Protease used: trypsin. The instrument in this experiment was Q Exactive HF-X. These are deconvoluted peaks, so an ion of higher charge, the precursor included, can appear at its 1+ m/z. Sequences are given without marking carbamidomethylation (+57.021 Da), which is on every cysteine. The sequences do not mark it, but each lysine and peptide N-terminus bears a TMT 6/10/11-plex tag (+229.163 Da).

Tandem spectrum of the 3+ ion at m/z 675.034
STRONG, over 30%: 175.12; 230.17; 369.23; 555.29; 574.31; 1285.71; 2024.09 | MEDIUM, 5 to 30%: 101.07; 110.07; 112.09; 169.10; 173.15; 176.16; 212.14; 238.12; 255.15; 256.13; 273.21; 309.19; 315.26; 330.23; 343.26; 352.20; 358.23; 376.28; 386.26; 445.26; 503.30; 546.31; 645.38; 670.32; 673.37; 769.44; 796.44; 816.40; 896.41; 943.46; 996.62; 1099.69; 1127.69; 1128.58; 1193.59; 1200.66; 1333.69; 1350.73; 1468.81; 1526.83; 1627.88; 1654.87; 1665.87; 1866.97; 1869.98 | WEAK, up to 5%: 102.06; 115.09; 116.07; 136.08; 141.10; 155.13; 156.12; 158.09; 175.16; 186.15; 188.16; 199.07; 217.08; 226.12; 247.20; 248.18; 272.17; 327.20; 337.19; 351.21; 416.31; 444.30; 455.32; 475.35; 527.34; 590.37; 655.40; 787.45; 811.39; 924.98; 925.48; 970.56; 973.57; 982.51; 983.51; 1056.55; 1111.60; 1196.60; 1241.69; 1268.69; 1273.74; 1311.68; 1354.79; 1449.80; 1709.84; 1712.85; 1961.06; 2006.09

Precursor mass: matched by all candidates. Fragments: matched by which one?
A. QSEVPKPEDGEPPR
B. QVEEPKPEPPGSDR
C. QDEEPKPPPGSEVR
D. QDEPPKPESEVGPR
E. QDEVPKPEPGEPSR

Answer: A
The counts of b and y ions that match are 16 for A, 4 for B, 4 for C, 5 for D and 4 for E.

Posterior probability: 99%
Annotated peaks: {"y1 +R": 175.12, "y2 +P": 272.17, "y3 +P": 369.23, "y5 +GE": 555.29, "y6 +D": 670.32, "y8 +PE": 896.41, "y10 +PK": 1350.73, "y11 +V": 1449.80, "y13 +SE": 1665.87, "b1 +Q": 358.23, "b2 +S": 445.26, "b3 +E": 574.31, "b4 +V": 673.37, "b6 +PK": 1127.69, "b9 +PED": 1468.81, "b11 +GE": 1654.87, "y1-NH3": 158.09, "y2-NH3": 255.15, "y3-H2O": 351.21, "y3-NH3": 352.20, "a1": 330.23, "a3": 546.31, "a4": 645.38, "a6": 1099.69, "internal PKPED": 796.44, "imm. Q": 101.07, "imm. E": 102.06, "imm. R-NH3": 112.09, "cleaved tag": 230.17}